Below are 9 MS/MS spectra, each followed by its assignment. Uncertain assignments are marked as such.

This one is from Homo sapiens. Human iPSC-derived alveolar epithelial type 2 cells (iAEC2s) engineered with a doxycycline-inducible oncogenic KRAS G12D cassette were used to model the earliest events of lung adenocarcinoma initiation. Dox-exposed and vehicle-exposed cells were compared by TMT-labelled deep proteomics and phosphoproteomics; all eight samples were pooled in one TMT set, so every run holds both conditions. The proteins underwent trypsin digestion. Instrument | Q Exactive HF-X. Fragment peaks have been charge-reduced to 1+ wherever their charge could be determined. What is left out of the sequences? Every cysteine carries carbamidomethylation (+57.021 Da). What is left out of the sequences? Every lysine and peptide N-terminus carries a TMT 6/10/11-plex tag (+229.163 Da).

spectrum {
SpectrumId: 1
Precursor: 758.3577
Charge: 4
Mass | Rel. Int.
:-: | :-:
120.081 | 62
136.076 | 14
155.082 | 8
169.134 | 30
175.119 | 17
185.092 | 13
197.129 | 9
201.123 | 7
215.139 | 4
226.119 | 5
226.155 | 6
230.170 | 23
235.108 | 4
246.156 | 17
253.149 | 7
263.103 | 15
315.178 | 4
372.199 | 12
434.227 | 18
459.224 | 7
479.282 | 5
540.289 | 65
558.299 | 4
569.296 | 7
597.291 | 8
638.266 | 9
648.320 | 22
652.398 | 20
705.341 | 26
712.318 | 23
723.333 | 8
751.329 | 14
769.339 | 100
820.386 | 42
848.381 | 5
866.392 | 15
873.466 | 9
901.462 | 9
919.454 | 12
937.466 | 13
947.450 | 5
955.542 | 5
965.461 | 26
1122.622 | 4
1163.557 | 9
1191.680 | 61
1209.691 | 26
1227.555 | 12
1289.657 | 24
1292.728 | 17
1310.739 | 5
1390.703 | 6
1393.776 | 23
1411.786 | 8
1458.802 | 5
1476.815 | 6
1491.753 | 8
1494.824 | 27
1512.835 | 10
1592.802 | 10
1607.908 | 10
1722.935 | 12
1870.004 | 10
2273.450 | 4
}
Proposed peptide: GM[Oxidation]YDGPVFDLTTTPKGGT[Phospho]PAGS[Phospho]AR
Certainty: less likely
Other contenders: GM[Oxidation]YDGPVFDLTTT[Phospho]PKGGTPAGS[Phospho]AR (less likely); GM[Oxidation]YDGPVFDLT[Phospho]TTPKGGTPAGS[Phospho]AR (less likely); GM[Oxidation]YDGPVFDLTT[Phospho]TPKGGTPAGS[Phospho]AR (less likely)
These differ only in where the modification sits.
Organism: Homo sapiens
Peak assignments under the best match: {"769.339": "b5", "540.289": "y6-H3PO4", "120.081": "imm(F)", "169.134": "PV-CO internal", "965.461": "b7", "705.341": "b5-CH4SO", "1289.657": "y11-H3PO4", "712.318": "b4", "230.170": "intact tag", "648.320": "b4-CH4SO", "434.227": "b2", "175.119": "y1", "246.156": "y2", "866.392": "b6", "263.103": "FD internal", "136.076": "imm(Y)", "751.329": "b5-H2O", "937.466": "a7", "372.199": "y4-H3PO4", "1227.555": "b9", "1592.802": "y14-H3PO4", "638.266": "y6", "1163.557": "b9-CH4SO", "901.462": "b7-CH4SO", "197.129": "PV internal", "597.291": "b3", "155.082": "GP internal", "1491.753": "y13-H3PO4", "569.296": "a3", "459.224": "PVFD internal", "1390.703": "y12-H3PO4", "848.381": "b6-H2O", "947.450": "b7-H2O", "226.119": "PAG internal", "315.178": "y3-H3PO4", "235.108": "FD-CO internal", "215.139": "LT internal"}

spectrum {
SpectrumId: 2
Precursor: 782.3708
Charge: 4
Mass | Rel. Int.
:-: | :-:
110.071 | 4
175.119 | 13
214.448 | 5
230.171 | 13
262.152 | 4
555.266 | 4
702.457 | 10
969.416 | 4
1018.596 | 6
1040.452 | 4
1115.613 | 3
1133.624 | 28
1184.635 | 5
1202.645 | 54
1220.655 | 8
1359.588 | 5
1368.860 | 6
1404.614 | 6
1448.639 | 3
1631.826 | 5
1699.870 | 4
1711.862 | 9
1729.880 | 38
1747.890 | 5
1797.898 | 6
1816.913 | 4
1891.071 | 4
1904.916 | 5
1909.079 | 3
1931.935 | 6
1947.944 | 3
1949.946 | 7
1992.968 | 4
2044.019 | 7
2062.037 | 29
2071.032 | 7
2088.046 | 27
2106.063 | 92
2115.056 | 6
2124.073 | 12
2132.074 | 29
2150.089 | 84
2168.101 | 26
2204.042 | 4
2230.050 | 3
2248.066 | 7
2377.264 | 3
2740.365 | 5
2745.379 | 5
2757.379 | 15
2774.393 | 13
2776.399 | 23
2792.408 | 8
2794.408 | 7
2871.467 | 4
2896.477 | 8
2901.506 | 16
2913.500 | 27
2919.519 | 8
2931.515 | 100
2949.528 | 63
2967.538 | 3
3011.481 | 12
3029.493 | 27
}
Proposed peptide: GTKGSEDS[Phospho]PPKHAGNNES[Phospho]HSSR
Certainty: about even
Other contenders: GTKGSEDS[Phospho]PPKHAGNNESHS[Phospho]SR (about even)
These differ only in where the modification sits.
Organism: Homo sapiens
Peak assignments under the best match: {"1202.645": "b8-H3PO4", "1133.624": "b7", "175.119": "y1", "230.171": "intact tag", "1018.596": "b6", "1631.826": "y13-H3PO4", "262.152": "y2", "969.416": "y9-H3PO4", "555.266": "y5-H3PO4", "110.071": "imm(H)", "1891.071": "b12-H3PO4", "1040.452": "y10-H3PO4", "1115.613": "b7-H2O"}

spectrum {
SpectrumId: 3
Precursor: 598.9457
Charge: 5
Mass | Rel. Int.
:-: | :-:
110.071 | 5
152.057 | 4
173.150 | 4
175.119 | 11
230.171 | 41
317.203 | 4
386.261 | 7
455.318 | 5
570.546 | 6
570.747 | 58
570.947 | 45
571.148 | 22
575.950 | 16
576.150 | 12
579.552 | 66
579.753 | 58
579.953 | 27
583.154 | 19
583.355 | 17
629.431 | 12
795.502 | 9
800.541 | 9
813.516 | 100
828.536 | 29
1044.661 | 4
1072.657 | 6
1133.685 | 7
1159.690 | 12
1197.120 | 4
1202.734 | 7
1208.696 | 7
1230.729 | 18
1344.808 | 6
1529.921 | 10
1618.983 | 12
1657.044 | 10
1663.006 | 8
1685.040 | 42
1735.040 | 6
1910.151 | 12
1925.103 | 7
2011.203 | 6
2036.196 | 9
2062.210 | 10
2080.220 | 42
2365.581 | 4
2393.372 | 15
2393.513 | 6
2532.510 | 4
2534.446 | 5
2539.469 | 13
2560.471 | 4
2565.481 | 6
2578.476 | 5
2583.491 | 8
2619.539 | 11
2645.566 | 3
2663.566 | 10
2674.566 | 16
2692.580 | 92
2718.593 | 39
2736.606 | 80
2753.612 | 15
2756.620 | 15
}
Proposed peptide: SGPKPFSAPKPQTS[Phospho]PSPKR
Certainty: highly likely
Other contenders: none in contention
Modifications: phosphorylation on S14
Theoretical neutral mass: 2989.6926 Da
Error: -0.2 ppm
Bond coverage: 11 of 18
Organism: Homo sapiens
Peak assignments: {"813.516": "y5", "2080.220": "b14-H3PO4", "1685.040": "b10", "230.171": "intact tag", "828.536": "b4", "1230.729": "b8", "1910.151": "b12", "629.431": "y3", "1159.690": "b7", "175.119": "y1", "1657.044": "a10", "795.502": "y5-H2O", "800.541": "a4", "1663.006": "y11-H3PO4", "1202.734": "a8", "1208.696": "y9-H3PO4", "2011.203": "b13", "1072.657": "b6", "1044.661": "a6", "317.203": "b1"}

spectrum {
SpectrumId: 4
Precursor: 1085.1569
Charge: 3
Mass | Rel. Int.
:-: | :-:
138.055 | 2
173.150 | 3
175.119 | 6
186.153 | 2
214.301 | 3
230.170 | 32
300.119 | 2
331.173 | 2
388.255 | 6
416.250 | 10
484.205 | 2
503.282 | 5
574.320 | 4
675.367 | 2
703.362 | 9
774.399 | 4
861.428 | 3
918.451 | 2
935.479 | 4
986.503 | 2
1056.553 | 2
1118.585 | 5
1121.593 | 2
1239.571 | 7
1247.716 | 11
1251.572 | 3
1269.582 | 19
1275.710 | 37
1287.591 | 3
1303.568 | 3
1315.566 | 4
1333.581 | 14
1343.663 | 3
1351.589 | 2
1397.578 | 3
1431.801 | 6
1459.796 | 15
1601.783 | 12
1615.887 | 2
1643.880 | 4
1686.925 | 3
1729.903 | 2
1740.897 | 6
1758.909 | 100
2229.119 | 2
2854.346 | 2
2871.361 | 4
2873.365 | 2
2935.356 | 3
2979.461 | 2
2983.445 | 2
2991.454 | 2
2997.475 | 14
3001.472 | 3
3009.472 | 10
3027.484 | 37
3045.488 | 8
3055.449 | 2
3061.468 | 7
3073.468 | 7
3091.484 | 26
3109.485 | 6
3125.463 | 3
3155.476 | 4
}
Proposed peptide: WSAEASGKPSPSDPGSGTATM[Oxidation]M[Oxidation]NSSS[Phospho]R
Certainty: less likely
Other contenders: WSAEASGKPSPSDPGSGTATM[Oxidation]M[Oxidation]NSS[Phospho]SR (less likely); WSAEASGKPSPSDPGSGTATM[Oxidation]M[Oxidation]NS[Phospho]SSR (less likely); WSAEASGKPSPSDPGSGTAT[Phospho]M[Oxidation]M[Oxidation]NSSSR (less likely)
These differ only in where the modification sits.
Organism: Homo sapiens
Peak assignments under the best match: {"1758.909": "b13", "1275.710": "b8", "230.170": "intact tag", "1459.796": "b10", "1247.716": "a8", "416.250": "b1", "703.362": "b4", "1431.801": "a10", "1740.897": "b13-H2O", "388.255": "a1", "175.119": "y1", "503.282": "b2", "774.399": "b5", "1643.880": "b12", "574.320": "b3", "1397.578": "y14-H3PO4", "861.428": "b6", "300.119": "PSD internal", "918.451": "b7", "484.205": "PSPSD internal", "675.367": "a4", "331.173": "y3-H3PO4", "1615.887": "a12", "2229.119": "b19"}

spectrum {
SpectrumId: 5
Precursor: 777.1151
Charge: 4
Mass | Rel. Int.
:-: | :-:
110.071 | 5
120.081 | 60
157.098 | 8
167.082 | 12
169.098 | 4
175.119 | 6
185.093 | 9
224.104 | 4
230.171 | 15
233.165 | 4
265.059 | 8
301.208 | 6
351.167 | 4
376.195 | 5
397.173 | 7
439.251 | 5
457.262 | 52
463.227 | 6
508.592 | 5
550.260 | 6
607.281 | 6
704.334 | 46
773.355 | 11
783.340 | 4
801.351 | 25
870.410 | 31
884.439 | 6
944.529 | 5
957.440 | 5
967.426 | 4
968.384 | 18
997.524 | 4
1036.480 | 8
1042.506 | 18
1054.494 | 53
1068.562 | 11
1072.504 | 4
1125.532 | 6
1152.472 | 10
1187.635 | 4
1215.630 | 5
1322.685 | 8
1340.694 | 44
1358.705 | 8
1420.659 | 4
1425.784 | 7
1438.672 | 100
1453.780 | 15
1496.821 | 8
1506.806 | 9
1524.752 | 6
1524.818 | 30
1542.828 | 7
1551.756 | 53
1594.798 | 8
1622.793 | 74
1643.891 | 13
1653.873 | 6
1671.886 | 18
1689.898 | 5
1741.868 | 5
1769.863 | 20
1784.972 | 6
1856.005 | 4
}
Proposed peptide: ASS[Phospho]PPRHPPSDLAFLAPSPS[Phospho]PGSSGGSR
Certainty: more likely than not
Other contenders: AS[Phospho]SPPRHPPSDLAFLAPSPS[Phospho]PGSSGGSR (less likely)
These differ only in where the modification sits.
Organism: Homo sapiens
Peak assignments under the best match: {"1438.672": "b11", "1622.793": "b13", "120.081": "imm(F)", "1551.756": "b12", "1054.494": "y12-H3PO4", "457.262": "b3-H3PO4", "704.334": "y8", "1340.694": "b11-H3PO4", "870.410": "y10-H3PO4", "1524.818": "b13-H3PO4", "1769.863": "b14", "968.384": "y10", "1042.506": "b7", "1671.886": "b14-H3PO4", "230.171": "intact tag", "1453.780": "b12-H3PO4", "167.082": "PS-H2O internal", "773.355": "y9-H3PO4", "1152.472": "y12", "185.093": "PS internal", "265.059": "S[Phospho]P internal", "1594.798": "a13", "157.098": "PS-CO internal", "397.173": "PPSD internal", "607.281": "y7", "1125.532": "y13-H3PO4", "463.227": "y5", "1784.972": "b15-H3PO4", "550.260": "y6", "175.119": "y1", "301.208": "b1", "944.529": "b7-H3PO4", "1741.868": "a14", "110.071": "imm(H)", "376.195": "y4", "957.440": "y11-H3PO4", "169.098": "AP internal", "1856.005": "b16-H3PO4", "1420.659": "b11-H2O"}

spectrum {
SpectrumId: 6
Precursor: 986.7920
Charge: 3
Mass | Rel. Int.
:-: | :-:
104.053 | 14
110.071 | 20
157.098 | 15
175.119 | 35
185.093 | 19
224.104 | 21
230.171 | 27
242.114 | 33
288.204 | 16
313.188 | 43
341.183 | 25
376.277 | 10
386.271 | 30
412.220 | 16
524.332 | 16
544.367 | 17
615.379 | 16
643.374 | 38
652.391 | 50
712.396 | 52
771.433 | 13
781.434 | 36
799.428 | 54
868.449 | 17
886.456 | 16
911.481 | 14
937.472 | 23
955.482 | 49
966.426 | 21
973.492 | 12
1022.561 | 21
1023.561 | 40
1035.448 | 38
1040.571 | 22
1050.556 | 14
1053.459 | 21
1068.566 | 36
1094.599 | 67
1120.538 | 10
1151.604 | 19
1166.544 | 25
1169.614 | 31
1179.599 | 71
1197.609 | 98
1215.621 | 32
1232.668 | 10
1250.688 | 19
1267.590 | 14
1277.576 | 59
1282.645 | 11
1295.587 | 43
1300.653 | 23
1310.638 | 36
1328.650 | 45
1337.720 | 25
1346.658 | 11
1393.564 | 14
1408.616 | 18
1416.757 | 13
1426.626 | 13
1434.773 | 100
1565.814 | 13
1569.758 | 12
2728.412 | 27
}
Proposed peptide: RQESS[Phospho]SS[Phospho]LEMPSGVALEEGAHVLR
Certainty: less likely
Other contenders: RQES[Phospho]SSS[Phospho]LEMPSGVALEEGAHVLR (less likely); RQESSS[Phospho]S[Phospho]LEMPSGVALEEGAHVLR (less likely); RQESS[Phospho]S[Phospho]SLEMPSGVALEEGAHVLR (less likely)
These differ only in where the modification sits.
Organism: Homo sapiens
Peak assignments under the best match: {"1434.773": "y14", "1094.599": "y10", "799.428": "b5-H3PO4", "712.396": "b4-H2O", "652.391": "y6", "313.188": "b3-H2O++", "1295.587": "b9-H3PO4", "1023.561": "y9", "643.374": "b3", "781.434": "y7", "175.119": "y1", "242.114": "PSG internal", "386.271": "b1", "230.171": "intact tag", "341.183": "PSGV internal", "1337.720": "y13", "1166.544": "b8-H3PO4", "1053.459": "b7-H3PO4", "966.426": "b6-H2O", "224.104": "PSG-H2O internal", "110.071": "imm(H)", "1250.688": "y12", "185.093": "PS internal", "288.204": "y2", "886.456": "b6-H3PO4", "524.332": "y4", "615.379": "a3", "412.220": "PSGVA internal", "157.098": "GV internal", "1393.564": "b9", "104.053": "imm(M)", "1426.626": "b10-H3PO4", "1565.814": "y15", "1416.757": "y14-H2O", "1232.668": "y12-H2O"}

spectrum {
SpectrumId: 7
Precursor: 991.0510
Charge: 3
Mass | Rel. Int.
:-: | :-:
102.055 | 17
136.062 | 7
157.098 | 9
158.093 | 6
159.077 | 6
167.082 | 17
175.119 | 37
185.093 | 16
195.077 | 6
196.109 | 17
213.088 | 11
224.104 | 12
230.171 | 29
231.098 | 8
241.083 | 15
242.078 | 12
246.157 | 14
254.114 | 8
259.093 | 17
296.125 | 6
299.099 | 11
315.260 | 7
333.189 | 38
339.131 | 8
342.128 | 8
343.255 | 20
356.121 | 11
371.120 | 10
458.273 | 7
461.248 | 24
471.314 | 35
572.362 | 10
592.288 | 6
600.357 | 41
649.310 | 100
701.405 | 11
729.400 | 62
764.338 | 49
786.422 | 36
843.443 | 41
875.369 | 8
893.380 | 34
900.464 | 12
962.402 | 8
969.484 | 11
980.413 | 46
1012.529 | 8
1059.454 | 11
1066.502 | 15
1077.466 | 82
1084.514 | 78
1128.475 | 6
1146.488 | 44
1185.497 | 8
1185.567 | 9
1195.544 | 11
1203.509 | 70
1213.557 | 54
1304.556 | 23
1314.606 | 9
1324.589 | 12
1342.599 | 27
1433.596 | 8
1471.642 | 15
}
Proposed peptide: LQEEGGGS[Phospho]DEEETGS[Phospho]PSEDGMQSAR
Certainty: almost certain
Other contenders: none in contention
Modifications: phosphorylation on S8 and phosphorylation on S15
Theoretical neutral mass: 2970.1314 Da
Error: -0.1 ppm
Bond coverage: 17 of 24
Organism: Homo sapiens
Peak assignments: {"649.310": "y6", "1077.466": "y10", "1084.514": "b9-H3PO4", "1203.509": "y12-H3PO4", "729.400": "b4", "1213.557": "b10-H3PO4", "764.338": "y7", "980.413": "y9", "1146.488": "y11-H3PO4", "600.357": "b3", "843.443": "b6", "333.189": "y3", "175.119": "y1", "786.422": "b5", "471.314": "b2", "893.380": "y8", "230.171": "intact tag", "1342.599": "b11-H3PO4", "461.248": "y4", "1304.556": "y13-H3PO4", "343.255": "b1", "167.082": "PS-H2O internal", "102.055": "imm(E)", "259.093": "EE internal", "185.093": "PS internal", "1471.642": "b12-H3PO4", "241.083": "EE-H2O internal", "246.157": "y2", "900.464": "b7", "701.405": "a4", "969.484": "b8-H3PO4", "1059.454": "y10-H2O", "213.088": "ET-H2O internal", "572.362": "a3", "157.098": "PS-CO internal", "1433.596": "y14-H3PO4", "231.098": "ET internal", "875.369": "y8-H2O", "962.402": "y9-H2O", "315.260": "a1", "592.288": "y5", "158.093": "y1-NH3", "159.077": "TG internal"}

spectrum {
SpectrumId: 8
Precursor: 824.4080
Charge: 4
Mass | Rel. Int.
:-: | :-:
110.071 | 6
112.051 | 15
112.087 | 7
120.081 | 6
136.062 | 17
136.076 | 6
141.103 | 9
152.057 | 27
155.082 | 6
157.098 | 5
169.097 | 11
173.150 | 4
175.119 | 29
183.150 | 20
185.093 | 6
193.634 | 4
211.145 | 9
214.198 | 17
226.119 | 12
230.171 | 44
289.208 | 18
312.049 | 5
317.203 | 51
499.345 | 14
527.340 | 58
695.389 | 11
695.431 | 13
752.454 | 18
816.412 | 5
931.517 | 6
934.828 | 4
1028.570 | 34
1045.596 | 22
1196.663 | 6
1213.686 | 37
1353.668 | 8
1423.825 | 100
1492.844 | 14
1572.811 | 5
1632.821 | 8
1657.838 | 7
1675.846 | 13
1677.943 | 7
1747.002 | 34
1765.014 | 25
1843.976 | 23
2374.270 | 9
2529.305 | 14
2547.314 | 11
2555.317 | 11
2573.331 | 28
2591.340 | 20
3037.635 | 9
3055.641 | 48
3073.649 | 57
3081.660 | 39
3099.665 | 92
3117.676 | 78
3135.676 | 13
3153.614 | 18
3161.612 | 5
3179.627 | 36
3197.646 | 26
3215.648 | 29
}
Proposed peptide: SPLPAGPSSCTS[Phospho]PRS[Phospho]PLPAPPRPFLYR
Certainty: about even
Other contenders: SPLPAGPS[Phospho]SCTSPRS[Phospho]PLPAPPRPFLYR (less likely); SPLPAGPSS[Phospho]CTSPRS[Phospho]PLPAPPRPFLYR (less likely); SPLPAGPSSCT[Phospho]SPRS[Phospho]PLPAPPRPFLYR (less likely)
These differ only in where the modification sits.
Organism: Homo sapiens
Peak assignments under the best match: {"1423.825": "y12", "527.340": "b3", "317.203": "b1", "230.171": "intact tag", "1213.686": "y10", "1028.570": "y8-NH3", "175.119": "y1", "1843.976": "y15", "1045.596": "y8", "752.454": "b6", "289.208": "a1", "499.345": "a3", "1492.844": "y13-H3PO4", "695.431": "b5", "226.119": "PAG internal", "695.389": "y5", "1353.668": "b12-H3PO4", "112.087": "imm(R-NH3)", "120.081": "imm(F)", "136.076": "imm(Y)", "931.517": "y7-NH3", "1196.663": "y10-NH3", "1572.811": "y13-H2O"}

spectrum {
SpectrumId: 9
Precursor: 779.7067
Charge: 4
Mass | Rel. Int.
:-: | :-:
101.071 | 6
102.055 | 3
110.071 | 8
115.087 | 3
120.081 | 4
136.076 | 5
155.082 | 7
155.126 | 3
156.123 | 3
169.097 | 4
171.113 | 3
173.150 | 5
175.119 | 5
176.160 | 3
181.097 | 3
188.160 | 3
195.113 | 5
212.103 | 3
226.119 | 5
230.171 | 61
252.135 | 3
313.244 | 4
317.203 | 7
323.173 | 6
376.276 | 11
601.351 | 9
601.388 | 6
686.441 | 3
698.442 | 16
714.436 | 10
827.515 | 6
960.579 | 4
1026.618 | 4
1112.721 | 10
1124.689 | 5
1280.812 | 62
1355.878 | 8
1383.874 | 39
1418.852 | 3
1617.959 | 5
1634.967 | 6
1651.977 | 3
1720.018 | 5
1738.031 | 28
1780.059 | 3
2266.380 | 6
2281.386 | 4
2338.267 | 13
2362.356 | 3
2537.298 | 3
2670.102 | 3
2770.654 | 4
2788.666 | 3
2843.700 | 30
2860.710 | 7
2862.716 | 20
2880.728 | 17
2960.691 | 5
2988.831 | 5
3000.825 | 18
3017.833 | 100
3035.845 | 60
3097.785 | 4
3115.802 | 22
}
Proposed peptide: SLGNILQAKPTSS[Phospho]PAKGPPQK
Certainty: more likely than not
Other contenders: SLGNILQAKPTS[Phospho]SPAKGPPQK (less likely); SLGNILQAKPT[Phospho]SSPAKGPPQK (less likely)
These differ only in where the modification sits.
Organism: Homo sapiens
Peak assignments under the best match: {"1280.812": "y8", "230.171": "intact tag", "1383.874": "b9", "1738.031": "b13-H3PO4", "3115.802": "prec", "698.442": "y4", "376.276": "y1", "1112.721": "y6", "714.436": "b5", "601.351": "b4", "1355.878": "a9", "317.203": "b1", "601.388": "y3", "827.515": "b6", "323.173": "PPQ internal", "1634.967": "y12-H3PO4", "101.071": "imm(Q)", "1026.618": "b8", "686.441": "a5", "1651.977": "b12-NH3", "252.135": "GPP internal"}